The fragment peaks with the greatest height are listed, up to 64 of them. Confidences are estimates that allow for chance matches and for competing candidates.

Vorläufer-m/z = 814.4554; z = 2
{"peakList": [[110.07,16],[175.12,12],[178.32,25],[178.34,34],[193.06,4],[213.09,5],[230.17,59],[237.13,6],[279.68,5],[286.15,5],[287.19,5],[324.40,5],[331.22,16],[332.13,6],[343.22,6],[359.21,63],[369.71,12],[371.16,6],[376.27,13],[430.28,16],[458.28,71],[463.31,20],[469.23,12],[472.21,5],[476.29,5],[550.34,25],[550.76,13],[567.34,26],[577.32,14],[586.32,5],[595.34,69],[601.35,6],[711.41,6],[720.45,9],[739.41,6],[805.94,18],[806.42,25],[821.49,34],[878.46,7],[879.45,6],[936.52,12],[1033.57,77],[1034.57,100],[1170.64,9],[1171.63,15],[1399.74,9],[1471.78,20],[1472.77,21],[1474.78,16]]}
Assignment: [TMT6plex]-Q[Deamidated]VHPDTGISSK[TMT6plex]
Confidence: 0.99
Elemental formula: C65[13C]8H120N16[15N]2O23 | Error: -1.2 ppm | Explained intensity: 68% | Bond coverage: 9 of 10 | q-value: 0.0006 | Order taken from the database: G7-I8
Peak annotations:
- y1, 376.27
- y2, 463.31
- y3, 550.34
- y5, 720.45
- y6, 821.49
- y7, 936.52
- y8, 1033.57
- y9, 1170.64
- b1, 359.21
- b2, 458.28
- b3, 595.34
- a1, 331.22
- a2, 430.28
- a3, 567.34
- prec-NH3^2+, 805.94
- int. PD, 213.09
- int. VH, 237.13
- immonium H, 110.07
- tag ion, 230.17
- y8 M+1, 1034.57

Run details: Sample: Homo sapiens. Proteolysis: trypsin. Precursors were fragmented using HCD; instrument: Orbitrap Fusion Lumos.